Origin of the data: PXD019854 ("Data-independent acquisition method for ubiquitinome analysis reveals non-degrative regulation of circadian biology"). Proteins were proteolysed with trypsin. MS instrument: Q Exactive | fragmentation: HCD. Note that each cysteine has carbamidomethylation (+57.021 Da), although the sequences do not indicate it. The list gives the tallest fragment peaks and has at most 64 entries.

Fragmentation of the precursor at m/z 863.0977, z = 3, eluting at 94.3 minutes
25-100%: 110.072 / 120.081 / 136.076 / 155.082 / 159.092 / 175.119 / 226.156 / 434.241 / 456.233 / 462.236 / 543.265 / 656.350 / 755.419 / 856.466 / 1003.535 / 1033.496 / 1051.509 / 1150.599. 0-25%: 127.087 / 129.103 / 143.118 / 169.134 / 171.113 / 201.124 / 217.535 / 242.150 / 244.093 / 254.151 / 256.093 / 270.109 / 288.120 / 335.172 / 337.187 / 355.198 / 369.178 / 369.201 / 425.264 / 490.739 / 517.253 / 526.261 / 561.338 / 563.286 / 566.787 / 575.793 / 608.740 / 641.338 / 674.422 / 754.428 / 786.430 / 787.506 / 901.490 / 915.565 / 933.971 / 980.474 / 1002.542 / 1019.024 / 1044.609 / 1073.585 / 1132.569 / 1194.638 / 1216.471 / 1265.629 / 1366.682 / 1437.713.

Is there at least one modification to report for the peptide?
No modification to report.

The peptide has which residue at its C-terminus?
R (arginine).

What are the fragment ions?
* 110.072 = Imm-H
* 120.081 = Imm-F
* 127.087 = internal PG-CO
* 143.118 = internal AV-CO
* 155.082 = internal PG
* 171.113 = internal AV
* 175.119 = y1
* 201.124 = internal VT
* 242.150 = internal AVA
* 244.093 = internal DGA
* 254.151 = internal GPV
* 270.109 = internal ATD-H2O
* 288.120 = internal ATD
* 355.198 = internal GPVT
* 369.201 = y3
* 456.233 = y4
* 462.236 = b5-NH3
* 543.265 = y5
* 563.286 = b6-NH3
* 656.350 = y6
* 755.419 = y7
* 856.466 = y8
* 980.474 = b10
* 1003.535 = y9
* 1033.496 = b11-H2O
* 1051.509 = b11
* 1132.569 = b12-H2O
* 1150.599 = y10
* 1265.629 = y11
* 1366.682 = y12

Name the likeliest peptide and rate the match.
QPGPVTEVDGAVATDFFTVLSSGHR - secure, 99%

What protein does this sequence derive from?
AP-5 complex subunit zeta-1 (AP5Z1, O43299), residues 207 to 231.

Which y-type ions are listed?
y1, y3, y4, y5, y6, y7, y8, y9, y10, y11 and y12.

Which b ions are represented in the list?
b10 and b11.